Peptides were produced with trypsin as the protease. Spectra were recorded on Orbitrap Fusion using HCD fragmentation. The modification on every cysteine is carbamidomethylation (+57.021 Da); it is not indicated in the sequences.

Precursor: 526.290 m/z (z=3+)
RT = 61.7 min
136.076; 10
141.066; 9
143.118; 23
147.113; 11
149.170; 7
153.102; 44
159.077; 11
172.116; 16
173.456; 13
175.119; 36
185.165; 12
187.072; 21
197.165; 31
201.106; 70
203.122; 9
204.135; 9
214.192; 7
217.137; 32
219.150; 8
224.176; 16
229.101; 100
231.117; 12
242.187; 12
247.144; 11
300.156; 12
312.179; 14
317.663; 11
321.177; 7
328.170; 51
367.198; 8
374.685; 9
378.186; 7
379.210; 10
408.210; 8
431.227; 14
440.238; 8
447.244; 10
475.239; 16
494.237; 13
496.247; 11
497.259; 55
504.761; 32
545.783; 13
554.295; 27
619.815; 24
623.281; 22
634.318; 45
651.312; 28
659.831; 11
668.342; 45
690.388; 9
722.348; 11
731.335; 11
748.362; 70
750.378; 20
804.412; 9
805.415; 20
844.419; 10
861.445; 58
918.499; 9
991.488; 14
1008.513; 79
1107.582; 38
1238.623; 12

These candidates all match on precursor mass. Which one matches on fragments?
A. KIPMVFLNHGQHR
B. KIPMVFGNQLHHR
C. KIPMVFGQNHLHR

Candidate A, KIPMVFLNHGQHR. The b and y ion matches total 18 for A, 14 for B and 13 for C.

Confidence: 99%
Peak annotations:
mz,ion
175.119,y_1
201.106,internal PM-CO
203.122,internal MV-CO
214.192,a_2
219.150,internal VF-CO
224.176,b_2-H2O
229.101,internal PM
231.117,internal MV
242.187,b_2
247.144,internal VF
312.179,y_2
317.663,y_5(2+)
328.170,internal PMV
374.685,y_6(2+)
378.186,internal MVF
431.227,y_7(2+)
440.238,y_3
475.239,internal PMVF
496.247,y_8-NH3(2+)
497.259,y_4
504.761,y_8(2+)
545.783,y_9-NH3(2+)
554.295,y_9(2+)
619.815,y_10(2+)
634.318,y_5
659.831,y_11-NH3(2+)
668.342,y_11(2+)
731.335,y_6-NH3
748.362,y_6
844.419,y_7-NH3
861.445,y_7
991.488,y_8-NH3
1008.513,y_8
1107.582,y_9
1238.623,y_10